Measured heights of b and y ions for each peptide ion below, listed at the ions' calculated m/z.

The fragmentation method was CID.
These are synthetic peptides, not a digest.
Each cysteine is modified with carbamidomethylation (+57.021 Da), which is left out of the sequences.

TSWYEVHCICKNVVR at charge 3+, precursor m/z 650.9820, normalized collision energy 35
1. m/z 187.1315 I 5 "y3^2+"
2. m/z 189.0870 I 10 "b2"
3. m/z 244.1530 I 3 "y4^2+"
4. m/z 274.1874 I 16 "y2"
5. m/z 308.2005 I 5 "y5^2+"
6. m/z 373.2558 I 12 "y3"
7. m/z 375.1663 I 27 "b3"
8. m/z 388.2158 I 12 "y6^2+"
9. m/z 444.7578 I 11 "y7^2+"
10. m/z 452.2034 I 2 "b7^2+"
11. m/z 487.2987 I 50 "y4"
12. m/z 532.2188 I 7 "b8^2+"
13. m/z 538.2296 I 18 "b4"
14. m/z 588.7607 I 629 "b9^2+"
15. m/z 593.3026 I 138 "y9^2+"
16. m/z 615.3937 I 50 "y5"
17. m/z 642.8368 I 193 "y10^2+"
18. m/z 667.2722 I 10 "b5"
19. m/z 668.7761 I 4 "b10^2+"
20. m/z 707.3581 I 230 "y11^2+"
21. m/z 732.8235 I 2 "b11^2+"
22. m/z 766.3406 I 10 "b6"
23. m/z 775.4243 I 44 "y6"
24. m/z 788.8898 I 999 "y12^2+"
25. m/z 789.8450 I 161 "b12^2+"
26. m/z 839.3793 I 10 "b13^2+"
27. m/z 888.5084 I 27 "y7"
28. m/z 888.9135 I 27 "b14^2+"
29. m/z 903.3995 I 20 "b7"
30. m/z 925.4454 I 106 "y14^2+"
31. m/z 1048.5391 I 25 "y8"
32. m/z 1063.4302 I 6 "b8"
33. m/z 1176.5143 I 7 "b9"
34. m/z 1185.5979 I 7 "y9"
35. m/z 1284.6664 I 1 "y10"
36. m/z 1336.5449 I 6 "b10"
37. m/z 1464.6399 I 1 "b11"
38. m/z 1576.7723 I 1 "y12"
39. m/z 1677.7512 I 1 "b13"

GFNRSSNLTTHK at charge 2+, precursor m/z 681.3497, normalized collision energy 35
1. m/z 205.0972 I 3 "b2"
2. m/z 284.1717 I 173 "y2"
3. m/z 319.1401 I 6 "b3"
4. m/z 325.1562 I 4 "b6^2+"
5. m/z 357.2007 I 12 "y6^2+"
6. m/z 382.1777 I 12 "b7^2+"
7. m/z 385.2194 I 133 "y3"
8. m/z 400.7167 I 12 "y7^2+"
9. m/z 438.7198 I 31 "b8^2+"
10. m/z 444.2327 I 19 "y8^2+"
11. m/z 475.2412 I 107 "b4"
12. m/z 486.2671 I 188 "y4"
13. m/z 489.2436 I 7 "b9^2+"
14. m/z 522.2833 I 59 "y9^2+"
15. m/z 539.7675 I 42 "b10^2+"
16. m/z 562.2732 I 99 "b5"
17. m/z 579.3047 I 81 "y10^2+"
18. m/z 599.3511 I 690 "y5"
19. m/z 608.2969 I 535 "b11^2+"
20. m/z 649.3052 I 540 "b6"
21. m/z 652.8389 I 101 "y11^2+"
22. m/z 713.3940 I 77 "y6"
23. m/z 763.3482 I 150 "b7"
24. m/z 800.4261 I 45 "y7"
25. m/z 876.4323 I 415 "b8"
26. m/z 887.4581 I 170 "y8"
27. m/z 977.4799 I 580 "b9"
28. m/z 1043.5592 I 52 "y9"
29. m/z 1078.5276 I 999 "b10"
30. m/z 1157.6022 I 7 "y10"
31. m/z 1215.5865 I 329 "b11"

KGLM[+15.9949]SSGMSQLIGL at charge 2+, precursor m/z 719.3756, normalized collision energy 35
1. m/z 299.2078 I 8 "b3"
2. m/z 302.2074 I 60 "y3"
3. m/z 339.1680 I 8 "b7^2+"
4. m/z 415.2915 I 32 "y4"
5. m/z 446.2432 I 54 "b4"
6. m/z 448.2042 I 4 "b9^2+"
7. m/z 512.2335 I 82 "b10^2+"
8. m/z 533.2752 I 31 "b5"
9. m/z 543.3501 I 28 "y5"
10. m/z 568.7756 I 879 "b11^2+"
11. m/z 620.3073 I 26 "b6"
12. m/z 625.3176 I 999 "b12^2+"
13. m/z 630.3821 I 51 "y6"
14. m/z 653.8283 I 255 "b13^2+"
15. m/z 677.3287 I 21 "b7"
16. m/z 761.4226 I 6 "y7"
17. m/z 808.3692 I 86 "b8"
18. m/z 818.4440 I 20 "y8"
19. m/z 895.4012 I 51 "b9"
20. m/z 905.4761 I 11 "y9"
21. m/z 992.5081 I 24 "y10"
22. m/z 1023.4598 I 206 "b10"
23. m/z 1136.5438 I 387 "b11"
24. m/z 1139.5435 I 9 "y11"
25. m/z 1249.6279 I 28 "b12"
26. m/z 1252.6276 I 1 "y12"
27. m/z 1306.6494 I 4 "b13"
28. m/z 1309.6490 I 7 "y13"

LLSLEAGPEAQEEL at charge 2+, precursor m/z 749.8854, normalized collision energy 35
1. m/z 227.1754 I 15 "b2"
2. m/z 261.1445 I 48 "y2"
3. m/z 314.2074 I 107 "b3"
4. m/z 390.1871 I 114 "y3"
5. m/z 427.2915 I 77 "b4"
6. m/z 518.2457 I 190 "y4"
7. m/z 556.3341 I 482 "b5"
8. m/z 589.2828 I 194 "y5"
9. m/z 627.3712 I 801 "b6"
10. m/z 684.3926 I 999 "b7"
11. m/z 718.3254 I 117 "y6"
12. m/z 781.4454 I 14 "b8"
13. m/z 815.3781 I 260 "y7"
14. m/z 872.3996 I 962 "y8"
15. m/z 910.4880 I 347 "b9"
16. m/z 943.4367 I 777 "y9"
17. m/z 981.5251 I 376 "b10"
18. m/z 1072.4794 I 346 "y10"
19. m/z 1109.5837 I 433 "b11"
20. m/z 1185.5634 I 130 "y11"
21. m/z 1238.6263 I 311 "b12"
22. m/z 1272.5955 I 22 "y12"
23. m/z 1367.6689 I 111 "b13"
24. m/z 1385.6794 I 1 "y13"

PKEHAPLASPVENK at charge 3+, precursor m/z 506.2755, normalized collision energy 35
1. m/z 147.1128 I 5 "y1"
2. m/z 178.1024 I 1 "b3^2+"
3. m/z 195.6028 I 4 "y3^2+"
4. m/z 226.1550 I 62 "b2"
5. m/z 245.1370 I 9 "y4^2+"
6. m/z 246.6319 I 10 "b4^2+"
7. m/z 261.1557 I 184 "y2"
8. m/z 282.1505 I 149 "b5^2+"
9. m/z 293.6634 I 233 "y5^2+"
10. m/z 330.6768 I 70 "b6^2+"
11. m/z 337.1794 I 221 "y6^2+"
12. m/z 355.1976 I 31 "b3"
13. m/z 387.2189 I 623 "b7^2+"
14. m/z 390.1983 I 37 "y3"
15. m/z 422.7374 I 714 "b8^2+"
16. m/z 429.2400 I 7 "y8^2+"
17. m/z 466.2534 I 991 "b9^2+"
18. m/z 477.7664 I 999 "y9^2+"
19. m/z 489.2667 I 115 "y4"
20. m/z 492.2565 I 92 "b4"
21. m/z 513.2849 I 67 "y10^2+"
22. m/z 514.7798 I 22 "b10^2+"
23. m/z 563.2936 I 427 "b5"
24. m/z 564.3140 I 183 "b11^2+"
25. m/z 581.8144 I 30 "y11^2+"
26. m/z 586.3195 I 624 "y5"
27. m/z 628.8353 I 217 "b12^2+"
28. m/z 646.3357 I 89 "y12^2+"
29. m/z 660.3464 I 6 "b6"
30. m/z 673.3515 I 380 "y6"
31. m/z 685.8568 I 121 "b13^2+"
32. m/z 710.3832 I 75 "y13^2+"
33. m/z 744.3887 I 394 "y7"
34. m/z 773.4304 I 60 "b7"
35. m/z 844.4676 I 121 "b8"
36. m/z 857.4727 I 55 "y8"
37. m/z 931.4996 I 90 "b9"
38. m/z 954.5255 I 86 "y9"
39. m/z 1025.5626 I 8 "y10"
40. m/z 1028.5524 I 1 "b10"
41. m/z 1127.6207 I 1 "b11"
42. m/z 1162.6215 I 1 "y11"

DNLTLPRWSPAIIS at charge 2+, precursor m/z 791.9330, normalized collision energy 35
1. m/z 230.0771 I 6 "b2"
2. m/z 332.2180 I 5 "y3"
3. m/z 343.1612 I 17 "b3"
4. m/z 403.2551 I 2 "y4"
5. m/z 444.2089 I 24 "b4"
6. m/z 465.2638 I 1 "y8^2+"
7. m/z 498.7667 I 1 "b8^2+"
8. m/z 500.3079 I 70 "y5"
9. m/z 542.2827 I 1 "b9^2+"
10. m/z 557.2930 I 38 "b5"
11. m/z 570.3322 I 1 "y10^2+"
12. m/z 587.3399 I 20 "y6"
13. m/z 590.8091 I 3 "b10^2+"
14. m/z 620.8561 I 3 "y11^2+"
15. m/z 626.3276 I 89 "b11^2+"
16. m/z 654.3457 I 3 "b6"
17. m/z 677.3981 I 11 "y12^2+"
18. m/z 682.8697 I 844 "b12^2+"
19. m/z 734.4196 I 8 "y13^2+"
20. m/z 739.4117 I 999 "b13^2+"
21. m/z 773.4192 I 85 "y7"
22. m/z 810.4468 I 23 "b7"
23. m/z 929.5203 I 5 "y8"
24. m/z 996.5261 I 37 "b8"
25. m/z 1026.5731 I 279 "y9"
26. m/z 1083.5582 I 141 "b9"
27. m/z 1139.6571 I 43 "y10"
28. m/z 1180.6110 I 1 "b10"
29. m/z 1240.7048 I 32 "y11"
30. m/z 1251.6481 I 40 "b11"
31. m/z 1353.7889 I 2 "y12"
32. m/z 1364.7321 I 137 "b12"
33. m/z 1467.8318 I 1 "y13"
34. m/z 1477.8162 I 1 "b13"

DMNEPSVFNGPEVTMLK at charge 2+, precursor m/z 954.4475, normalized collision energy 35
1. m/z 361.1176 I 50 "b3"
2. m/z 391.2374 I 61 "y3"
3. m/z 490.1602 I 262 "b4"
4. m/z 492.2850 I 270 "y4"
5. m/z 568.2944 I 28 "y10^2+"
6. m/z 587.2130 I 18 "b5"
7. m/z 591.3535 I 51 "y5"
8. m/z 617.8287 I 29 "y11^2+"
9. m/z 661.3447 I 58 "y12^2+"
10. m/z 674.2450 I 55 "b6"
11. m/z 709.8710 I 999 "y13^2+"
12. m/z 720.3961 I 60 "y6"
13. m/z 773.3134 I 188 "b7"
14. m/z 774.3923 I 140 "y14^2+"
15. m/z 817.4488 I 212 "y7"
16. m/z 831.4138 I 270 "y15^2+"
17. m/z 874.4703 I 523 "y8"
18. m/z 896.9340 I 563 "y16^2+"
19. m/z 920.3818 I 238 "b8"

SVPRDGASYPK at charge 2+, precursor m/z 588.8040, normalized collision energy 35
1. m/z 187.1077 I 18 "b2"
2. m/z 244.1656 I 435 "y2"
3. m/z 278.1479 I 1 "b5^2+"
4. m/z 283.1526 I 6 "y5^2+"
5. m/z 284.1605 I 1 "b3"
6. m/z 342.1772 I 5 "b7^2+"
7. m/z 369.1768 I 7 "y7^2+"
8. m/z 385.6932 I 6 "b8^2+"
9. m/z 407.2289 I 58 "y3"
10. m/z 440.2616 I 15 "b4"
11. m/z 447.2274 I 4 "y8^2+"
12. m/z 467.2249 I 4 "b9^2+"
13. m/z 494.2609 I 41 "y4"
14. m/z 495.7538 I 755 "y9^2+"
15. m/z 545.2880 I 18 "y10^2+"
16. m/z 555.2885 I 150 "b5"
17. m/z 565.2980 I 7 "y5"
18. m/z 612.3100 I 7 "b6"
19. m/z 622.3195 I 112 "y6"
20. m/z 683.3471 I 50 "b7"
21. m/z 737.3464 I 42 "y7"
22. m/z 770.3792 I 137 "b8"
23. m/z 893.4476 I 6 "y8"
24. m/z 933.4424 I 999 "b9"
25. m/z 990.5003 I 215 "y9"
26. m/z 1030.4952 I 7 "b10"
27. m/z 1089.5687 I 1 "y10"

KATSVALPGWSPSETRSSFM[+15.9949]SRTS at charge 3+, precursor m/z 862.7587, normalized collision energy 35
1. m/z 244.1474 I 4 "b5^2+"
2. m/z 299.1367 I 11 "y5^2+"
3. m/z 301.1870 I 13 "b3"
4. m/z 336.2080 I 2 "b7^2+"
5. m/z 363.1987 I 2 "y3"
6. m/z 388.2191 I 7 "b4"
7. m/z 413.2451 I 17 "b9^2+"
8. m/z 416.1869 I 11 "y7^2+"
9. m/z 487.2875 I 36 "b5"
10. m/z 506.2847 I 14 "b10^2+"
11. m/z 558.3246 I 66 "b6"
12. m/z 588.2773 I 42 "y10^2+"
13. m/z 597.2661 I 17 "y5"
14. m/z 598.3271 I 21 "b12^2+"
15. m/z 641.8431 I 25 "b13^2+"
16. m/z 671.4086 I 402 "b7"
17. m/z 696.3146 I 20 "y12^2+"
18. m/z 706.3644 I 88 "b14^2+"
19. m/z 744.8410 I 62 "y13^2+"
20. m/z 768.4614 I 43 "b8"
21. m/z 788.3570 I 91 "y14^2+"
22. m/z 831.3665 I 160 "y7"
23. m/z 834.9388 I 284 "b16^2+"
24. m/z 878.4548 I 17 "b17^2+"
25. m/z 881.3967 I 36 "y15^2+"
26. m/z 909.9074 I 15 "y16^2+"
27. m/z 918.3986 I 24 "y8"
28. m/z 958.4338 I 999 "y17^2+"
29. m/z 995.5051 I 21 "b19^2+"
30. m/z 1011.5622 I 16 "b10"
31. m/z 1014.9758 I 290 "y18^2+"
32. m/z 1050.4944 I 474 "y19^2+"
33. m/z 1069.0228 I 20 "b20^2+"
34. m/z 1074.4996 I 8 "y9"
35. m/z 1098.5942 I 11 "b11"
36. m/z 1100.0286 I 86 "y20^2+"
37. m/z 1143.5446 I 91 "y21^2+"
38. m/z 1175.5474 I 13 "y10"
39. m/z 1190.5894 I 2 "b22^2+"
40. m/z 1194.0685 I 218 "y22^2+"
41. m/z 1195.6470 I 146 "b12"
42. m/z 1229.5870 I 153 "y23^2+"
43. m/z 1282.6790 I 9 "b13"
44. m/z 1304.5900 I 4 "y11"
45. m/z 1411.7216 I 20 "b14"

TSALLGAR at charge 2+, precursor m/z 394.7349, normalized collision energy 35
1. m/z 175.1190 I 43 "y1"
2. m/z 189.0870 I 345 "b2"
3. m/z 208.6344 I 2 "y4^2+"
4. m/z 246.1561 I 66 "y2"
5. m/z 260.1241 I 164 "b3"
6. m/z 265.1765 I 6 "y5^2+"
7. m/z 300.6950 I 52 "y6^2+"
8. m/z 303.1775 I 999 "y3"
9. m/z 344.2110 I 23 "y7^2+"
10. m/z 373.2082 I 378 "b4"
11. m/z 416.2616 I 734 "y4"
12. m/z 486.2922 I 510 "b5"
13. m/z 529.3456 I 394 "y5"
14. m/z 543.3137 I 27 "b6"
15. m/z 600.3828 I 940 "y6"
16. m/z 614.3508 I 20 "b7"
17. m/z 687.4148 I 49 "y7"

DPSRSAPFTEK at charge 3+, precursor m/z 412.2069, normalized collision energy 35
1. m/z 138.5813 I 1 "y2^2+"
2. m/z 147.1128 I 14 "y1"
3. m/z 189.1052 I 3 "y3^2+"
4. m/z 213.0870 I 31 "b2"
5. m/z 228.6137 I 11 "b4^2+"
6. m/z 262.6394 I 1 "y4^2+"
7. m/z 272.1297 I 25 "b5^2+"
8. m/z 276.1554 I 18 "y2"
9. m/z 300.1190 I 20 "b3"
10. m/z 307.6483 I 919 "b6^2+"
11. m/z 311.1658 I 999 "y5^2+"
12. m/z 346.6843 I 14 "y6^2+"
13. m/z 356.1747 I 102 "b7^2+"
14. m/z 377.2031 I 64 "y3"
15. m/z 390.2003 I 12 "y7^2+"
16. m/z 429.7089 I 19 "b8^2+"
17. m/z 456.2201 I 11 "b4"
18. m/z 468.2509 I 127 "y8^2+"
19. m/z 480.2327 I 11 "b9^2+"
20. m/z 511.7669 I 348 "y9^2+"
21. m/z 524.2715 I 117 "y4"
22. m/z 543.2521 I 29 "b5"
23. m/z 544.7540 I 27 "b10^2+"
24. m/z 560.2933 I 21 "y10^2+"
25. m/z 614.2892 I 320 "b6"
26. m/z 621.3243 I 787 "y5"
27. m/z 692.3614 I 6 "y6"
28. m/z 711.3420 I 1 "b7"
29. m/z 779.3934 I 11 "y7"
30. m/z 858.4105 I 2 "b8"
31. m/z 959.4581 I 1 "b9"

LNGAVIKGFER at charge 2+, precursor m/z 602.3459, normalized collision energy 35
1. m/z 175.1190 I 81 "y1"
2. m/z 228.1343 I 137 "b2"
3. m/z 285.1557 I 90 "b3"
4. m/z 304.1616 I 39 "y2"
5. m/z 318.6768 I 16 "y5^2+"
6. m/z 356.1928 I 89 "b4"
7. m/z 375.2189 I 52 "y6^2+"
8. m/z 377.2345 I 11 "b8^2+"
9. m/z 424.7531 I 73 "y7^2+"
10. m/z 450.7687 I 6 "b9^2+"
11. m/z 451.2299 I 72 "y3"
12. m/z 455.2613 I 113 "b5"
13. m/z 460.2716 I 129 "y8^2+"
14. m/z 488.7823 I 630 "y9^2+"
15. m/z 508.2514 I 999 "y4"
16. m/z 515.2900 I 46 "b10^2+"
17. m/z 545.8038 I 669 "y10^2+"
18. m/z 568.3453 I 78 "b6"
19. m/z 636.3464 I 682 "y5"
20. m/z 696.4403 I 51 "b7"
21. m/z 749.4304 I 925 "y6"
22. m/z 753.4617 I 29 "b8"
23. m/z 848.4988 I 528 "y7"
24. m/z 900.5302 I 27 "b9"
25. m/z 919.5359 I 75 "y8"
26. m/z 976.5574 I 270 "y9"
27. m/z 1029.5728 I 161 "b10"
28. m/z 1090.6003 I 45 "y10"

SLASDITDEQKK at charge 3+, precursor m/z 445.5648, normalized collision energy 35
1. m/z 138.1075 I 1 "y2^2+"
2. m/z 147.1128 I 2 "y1"
3. m/z 201.1234 I 73 "b2"
4. m/z 202.1368 I 6 "y3^2+"
5. m/z 266.6581 I 1 "y4^2+"
6. m/z 272.1605 I 9 "b3"
7. m/z 275.2078 I 1 "y2"
8. m/z 324.1716 I 1 "y5^2+"
9. m/z 359.1925 I 2 "b4"
10. m/z 374.6954 I 1 "y6^2+"
11. m/z 403.2664 I 1 "y3"
12. m/z 431.2375 I 9 "y7^2+"
13. m/z 474.2195 I 2 "b5"
14. m/z 488.7509 I 4 "y8^2+"
15. m/z 532.2669 I 63 "y9^2+"
16. m/z 532.3090 I 63 "y4"
17. m/z 567.7855 I 999 "y10^2+"
18. m/z 587.3035 I 1 "b6"
19. m/z 624.3275 I 13 "y11^2+"
20. m/z 647.3359 I 2 "y5"
21. m/z 688.3512 I 1 "b7"
22. m/z 748.3835 I 2 "y6"
23. m/z 803.3781 I 1 "b8"
24. m/z 861.4677 I 1 "y7"
25. m/z 932.4207 I 1 "b9"
26. m/z 976.4946 I 1 "y8"

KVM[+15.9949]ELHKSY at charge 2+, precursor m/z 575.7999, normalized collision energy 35
1. m/z 182.0812 I 32 "y1"
2. m/z 228.1707 I 20 "b2"
3. m/z 267.6372 I 6 "y4^2+"
4. m/z 269.1132 I 45 "y2"
5. m/z 375.2061 I 16 "b3"
6. m/z 397.2082 I 234 "y3"
7. m/z 441.7469 I 999 "b7^2+"
8. m/z 462.2182 I 48 "y7^2+"
9. m/z 485.2629 I 462 "b8^2+"
10. m/z 504.2487 I 52 "b4"
11. m/z 511.7524 I 104 "y8^2+"
12. m/z 534.2671 I 214 "y4"
13. m/z 617.3327 I 71 "b5"
14. m/z 647.3511 I 44 "y5"
15. m/z 754.3916 I 396 "b6"
16. m/z 776.3937 I 84 "y6"
17. m/z 882.4866 I 119 "b7"
18. m/z 923.4291 I 42 "y7"
19. m/z 1022.4976 I 51 "y8"